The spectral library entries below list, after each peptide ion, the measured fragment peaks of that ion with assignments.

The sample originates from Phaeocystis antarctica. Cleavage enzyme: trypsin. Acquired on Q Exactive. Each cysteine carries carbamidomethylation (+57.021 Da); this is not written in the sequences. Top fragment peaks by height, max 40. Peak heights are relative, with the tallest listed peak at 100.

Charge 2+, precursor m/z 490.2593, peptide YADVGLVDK
70.066  13, 72.081  19 immonium V, 74.061  4, 84.045  2, 84.081  6 immonium K-NH3, 86.092  2, 86.097  56 immonium L/I, 92.007  4, 101.071  4, 102.056  2,
104.053  2, 110.071  10, 115.087  2, 119.049  4, 120.081  8, 129.102  13 y1-H2O, 136.076  100 immonium Y, 143.118  10 internal GL-CO, 147.113  9 y1, 171.113  7 internal GL,
175.119  10, 185.165  2, 187.108  4, 207.113  36 a2, 235.106  8 b2, 249.158  4, 262.140  9 y2, 270.181  2 internal VGL, 272.124  8 internal DVG, 350.133  5 b3,
361.207  7 y3, 385.207  4 internal DVGL, 531.310  8 y5, 534.249  5, 580.310  2, 630.380  4 y6, 697.314  12, 745.409  9 y7, 810.392  4, 816.449  3 y8
ID confidence: 0.99

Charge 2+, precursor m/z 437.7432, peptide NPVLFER
70.066  35 immonium P, 72.081  68 immonium V, 74.060  5, 84.045  7 immonium E-H2O, 84.081  11, 86.097  100 immonium L/I, 87.056  4 a1, 100.112  3, 101.071  4, 102.055  4 immonium E,
104.053  4, 110.072  7, 120.081  25 immonium F, 129.102  15, 130.086  5, 136.076  15, 142.123  7, 143.118  25, 147.113  9, 157.133  8,
169.133  6 internal PV-CO, 171.113  10, 173.128  4, 175.119  15 y1, 185.164  5, 187.143  13, 197.128  5 internal PV, 201.123  5, 215.138  6, 229.118  5,
234.145  6, 304.161  5 y2, 320.197  5, 335.192  5, 420.715  4, 451.231  8 y3, 512.245  5, 564.314  7 y4, 606.346  9, 659.304  6
ID confidence: 0.90

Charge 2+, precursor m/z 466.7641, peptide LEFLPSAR
70.066  18 immonium P, 72.081  16, 74.060  8, 84.045  7 immonium E-H2O, 84.081  12, 86.097  100 immonium L/I, 101.071  4, 102.055  6 immonium E, 102.091  3, 110.071  6,
115.086  3, 120.081  26 immonium F, 129.065  3, 129.102  15, 130.086  4, 136.075  9, 143.117  3, 147.113  7, 159.091  3, 173.128  7,
175.118  12 y1, 197.128  7, 199.180  3, 201.123  3, 215.138  21 a2, 217.136  2, 226.155  3, 233.164  3, 243.133  15 b2, 244.165  13,
249.123  3, 272.173  5, 413.214  3 y4-NH3, 425.254  3, 430.239  15 y4, 442.276  8, 543.328  4 y5, 577.295  3, 589.347  5, 690.387  12 y6
ID confidence: 0.99